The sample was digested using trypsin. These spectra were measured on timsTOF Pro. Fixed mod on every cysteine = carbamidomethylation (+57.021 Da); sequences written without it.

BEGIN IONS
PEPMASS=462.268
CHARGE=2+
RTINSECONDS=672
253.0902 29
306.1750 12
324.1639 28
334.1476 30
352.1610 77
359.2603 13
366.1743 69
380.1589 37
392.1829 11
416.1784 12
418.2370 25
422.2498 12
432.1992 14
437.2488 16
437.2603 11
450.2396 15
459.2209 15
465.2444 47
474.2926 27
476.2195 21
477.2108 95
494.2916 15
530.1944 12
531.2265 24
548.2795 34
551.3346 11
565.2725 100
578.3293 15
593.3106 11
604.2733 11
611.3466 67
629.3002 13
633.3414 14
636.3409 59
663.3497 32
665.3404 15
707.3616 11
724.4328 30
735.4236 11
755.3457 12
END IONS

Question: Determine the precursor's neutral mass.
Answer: 922.521 Da, found by subtracting 1.00728 from the m/z and multiplying the difference by 2.

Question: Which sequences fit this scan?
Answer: AQIHDVIK
Confidence in the match: 95%
Also possible: n/a

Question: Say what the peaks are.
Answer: 306.1750 is y5++, 324.1639 is b6-NH3++, 352.1610 is int(HDV), 359.2603 is y3, 366.1743 is int(IHD), 418.2370 is y7-NH3++, 422.2498 is a4, 450.2396 is b4, 465.2444 is int(IHDV), 474.2926 is y4, 565.2725 is b5, 611.3466 is y5, 724.4328 is y6